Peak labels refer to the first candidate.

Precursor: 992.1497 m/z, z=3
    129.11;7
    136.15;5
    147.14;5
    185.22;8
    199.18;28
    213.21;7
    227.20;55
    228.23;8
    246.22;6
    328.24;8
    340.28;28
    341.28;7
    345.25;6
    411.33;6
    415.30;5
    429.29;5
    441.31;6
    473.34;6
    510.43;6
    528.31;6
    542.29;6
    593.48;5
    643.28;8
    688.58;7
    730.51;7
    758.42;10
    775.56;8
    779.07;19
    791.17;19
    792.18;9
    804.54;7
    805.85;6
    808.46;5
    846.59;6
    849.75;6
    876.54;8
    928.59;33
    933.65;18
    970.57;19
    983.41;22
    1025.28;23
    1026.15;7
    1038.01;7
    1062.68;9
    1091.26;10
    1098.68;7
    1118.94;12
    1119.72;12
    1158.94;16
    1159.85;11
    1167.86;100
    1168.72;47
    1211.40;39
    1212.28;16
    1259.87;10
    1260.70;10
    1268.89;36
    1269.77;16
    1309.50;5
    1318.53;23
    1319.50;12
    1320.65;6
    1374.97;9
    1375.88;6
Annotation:
ion	m/z
y22++	1167.86
b2	227.20
y23++	1211.40
y24++	1268.89
a2	199.18
b3	340.28
y19++	1025.28
y25++	1318.53
b10	983.41
y22+++	779.07
y9	933.65
y22-H2O++ or y22-NH3++	1158.94
y21++	1118.94
y7-NH3	758.42
y26++	1374.97
y10	1062.68
y7	775.56
y8	876.54
y3-NH3	328.24
y1-H2O	129.11
y6	688.58
a4	411.33
y15++	846.59
y4	473.34
y2	246.22
y3	345.25
y1	147.14
Best match: ILLVDSPGMGNADDEQQEEGTSSKQVVK [99%]
Chemical formula: C123H204N34O49S; Monoisotopic mass: 2973.4237 Da; Error: +1.2 ppm; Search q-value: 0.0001; Organism: Homo sapiens

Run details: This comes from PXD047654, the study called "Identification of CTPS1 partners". The sample was obtained from Homo sapiens. Conditions of this sample: strain: HEK293T; material: cells; extract: GFP-Trap immunoprecipitate, on-bead tryptic digest. Enzymatic digestion was performed using trypsin. Setup: Orbitrap Fusion, HCD. MS2 resolution: low (0.5 m/z tolerance).